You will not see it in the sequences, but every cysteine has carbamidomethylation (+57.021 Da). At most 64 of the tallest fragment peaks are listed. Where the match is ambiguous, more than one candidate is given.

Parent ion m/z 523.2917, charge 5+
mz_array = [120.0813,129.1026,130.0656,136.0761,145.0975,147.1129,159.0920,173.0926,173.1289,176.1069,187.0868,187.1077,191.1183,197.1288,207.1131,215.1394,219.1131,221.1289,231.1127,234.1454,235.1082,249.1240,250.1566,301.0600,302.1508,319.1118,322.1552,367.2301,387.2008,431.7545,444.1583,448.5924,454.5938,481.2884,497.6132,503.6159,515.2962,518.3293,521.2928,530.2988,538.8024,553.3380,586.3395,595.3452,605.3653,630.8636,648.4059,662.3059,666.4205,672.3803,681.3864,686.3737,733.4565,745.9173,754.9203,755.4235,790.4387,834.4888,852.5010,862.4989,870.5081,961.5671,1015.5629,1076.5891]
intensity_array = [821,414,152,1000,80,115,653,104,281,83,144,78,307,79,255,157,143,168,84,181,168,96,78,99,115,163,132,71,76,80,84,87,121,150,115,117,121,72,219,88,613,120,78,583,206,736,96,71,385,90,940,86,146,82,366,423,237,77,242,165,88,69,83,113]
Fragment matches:
y1+ 147.1129
y2+ 234.1454
y5+ 518.3293
y6+ 605.3653
y7+ 733.4565
y7++ 367.2301
y8+ 862.4989
y8++ 431.7545
y9+ 961.5671
y9++ 481.2884
y10+ 1076.5891
y10++ 538.8024
y11++ 595.3452
y12++ 630.8636
y13++ 681.3864
y13+++ 454.5938
y14++ 754.9203
y14+++ 503.6159
y15++ 790.4387
b7+ 870.5081
y1-H2O+ 129.1026
y11-H2O++ 586.3395
y13-H2O++ 672.3803
y14-H2O++ 745.9173
b5-H2O+ 553.3380
b6-H2O+ 666.4205
b7-H2O+ 852.5010
b8-H2O+ 1015.5629
a2+ 215.1394
TA-CO internal 145.0975
TA internal 173.0926
VS internal 187.1077
AF-CO internal 191.1183
YA-CO internal 207.1131
AF internal 219.1131
FT-CO internal 221.1289
FT-H2O internal 231.1127
YA internal 235.1082
FT internal 249.1240
SIW internal 387.2008
KSIW internal 515.2962
imm(F) 120.0813
imm(Y) 136.0761
imm(W) 159.0920
y14++ iso1 755.4235
Potential peptides:
- ELLKSIWYAFTALDVEKSGKVSK [99%]
Elemental formula: C122H194N28O35
Protein: Differentially expressed in FDCP 6 homolog (DEF6, Q9H4E7)
Location: 6-28
Observed mass: 2611.422 Da

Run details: In terms of species, the sample is from Homo sapiens. Peptides were produced with trypsin as the protease. Acquired with HCD fragmentation.